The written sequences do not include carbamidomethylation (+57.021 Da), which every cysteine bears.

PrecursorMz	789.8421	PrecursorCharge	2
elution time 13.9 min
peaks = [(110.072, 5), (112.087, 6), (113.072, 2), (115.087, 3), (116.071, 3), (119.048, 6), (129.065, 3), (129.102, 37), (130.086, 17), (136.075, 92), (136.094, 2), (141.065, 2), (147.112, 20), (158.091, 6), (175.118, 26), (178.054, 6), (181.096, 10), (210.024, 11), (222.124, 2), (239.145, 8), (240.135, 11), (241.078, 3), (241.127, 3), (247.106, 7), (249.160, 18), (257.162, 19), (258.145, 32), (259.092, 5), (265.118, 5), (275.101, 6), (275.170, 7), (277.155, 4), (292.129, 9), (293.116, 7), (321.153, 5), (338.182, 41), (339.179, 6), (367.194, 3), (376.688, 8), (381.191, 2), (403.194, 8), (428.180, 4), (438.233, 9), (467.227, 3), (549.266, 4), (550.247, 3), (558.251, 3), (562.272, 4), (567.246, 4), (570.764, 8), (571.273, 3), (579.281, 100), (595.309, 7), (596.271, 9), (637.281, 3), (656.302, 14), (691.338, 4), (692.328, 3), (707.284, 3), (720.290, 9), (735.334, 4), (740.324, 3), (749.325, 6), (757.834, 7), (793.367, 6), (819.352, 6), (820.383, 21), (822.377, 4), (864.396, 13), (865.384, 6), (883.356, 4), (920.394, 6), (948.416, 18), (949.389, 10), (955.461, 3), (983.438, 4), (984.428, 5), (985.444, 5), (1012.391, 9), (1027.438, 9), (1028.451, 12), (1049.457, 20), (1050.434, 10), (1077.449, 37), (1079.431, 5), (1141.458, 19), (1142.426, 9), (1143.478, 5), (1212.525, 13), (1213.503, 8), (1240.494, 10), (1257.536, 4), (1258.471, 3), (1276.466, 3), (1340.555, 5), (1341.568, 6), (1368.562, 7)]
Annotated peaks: R-NH3 immonium (112.087), y1-H2O+ (129.102), y1-NH3+ (130.086), Y immonium (136.075), b2-CH4SO+ (141.065), y1+ (147.112), y2-H2O+ (257.162), y2-NH3+ (258.145), y2+ (275.170), y3+ (438.233), y4-H2O+ (549.266), y4-NH3+ (550.247), y9++ (637.281), b6+ (720.290), parent-CH4SO++ (757.834), b7-CH4SO+ (819.352), b7+ (883.356), b8+ (1012.391), b9-CH4SO+ (1077.449), b9+ (1141.458), b11-CH4SO+ (1368.562)
Likeliest peptide: GM(ox)TREEYEEYQK, almost certain
Modified residues: oxidation on M2
Elemental formula: C66H99N17O26S
Calculated monoisotopic mass: 1577.6668 Da
Precursor mass error: +1.8 ppm
Matched intensity: 35%
Bonds covered: 7 of 11
Species: Mus musculus
Residues the ladder does not order: G1-T3, R4-E6

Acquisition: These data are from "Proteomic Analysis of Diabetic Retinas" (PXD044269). Sampled organism(s): Mus musculus. Sample details: strain: C57BL/6J; material: retina; extract: global proteome (no glycan enrichment). Protease for the digest: trypsin. Spectra were acquired by HCD fragmentation; the instrument was LTQ Orbitrap Velos.